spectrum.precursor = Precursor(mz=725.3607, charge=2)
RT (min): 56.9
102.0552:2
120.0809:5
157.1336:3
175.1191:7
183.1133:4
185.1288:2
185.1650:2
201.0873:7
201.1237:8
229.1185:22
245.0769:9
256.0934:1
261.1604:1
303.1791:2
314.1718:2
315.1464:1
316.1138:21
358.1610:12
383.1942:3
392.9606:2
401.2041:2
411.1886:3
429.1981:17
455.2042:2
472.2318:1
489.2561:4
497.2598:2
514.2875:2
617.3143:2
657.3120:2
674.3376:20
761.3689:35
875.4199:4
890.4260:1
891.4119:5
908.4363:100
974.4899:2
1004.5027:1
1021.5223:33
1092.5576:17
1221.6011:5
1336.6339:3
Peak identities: 175.1191 (y1), 303.1791 (y2), 489.2561 (y3), 617.3143 (y4), 674.3376 (y5), 761.3689 (y6), 908.4363 (y7), 1021.5223 (y8), 1092.5576 (y9), 1221.6011 (y10), 1336.6339 (y11), 229.1185 (b2), 358.1610 (b3), 429.1981 (b4), 472.2318 (y3-17), 657.3120 (y5-17), 890.4260 (y7-18), 891.4119 (y7-17), 1004.5027 (y8-17), 411.1886 (b4-18), 201.1237 (a2), 401.2041 (a4), 157.1336 (internal AI-28), 185.1288 (internal AI), 201.0873 (internal EA), 245.0769 (internal DE), 261.1604 (internal IF), 314.1718 (internal EAI), 315.1464 (internal QW), 316.1138 (internal DEA), 102.0552 (imm(E)), 120.0809 (imm(F))
Possible peptides:
1. LDEAIFSGQWQR | 99%
Theoretical neutral mass: 1448.7048 Da | Error: +1.4 ppm | Explained intensity: 94% | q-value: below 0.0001 | Neutral mass: 1448.707 Da | Stretches of unproven order: none

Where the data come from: Derived from Schistosoma mansoni. Recorded for this sample: material: esophageal fragment; time: adult, 45 days after mouse infection. enzyme=trypsin.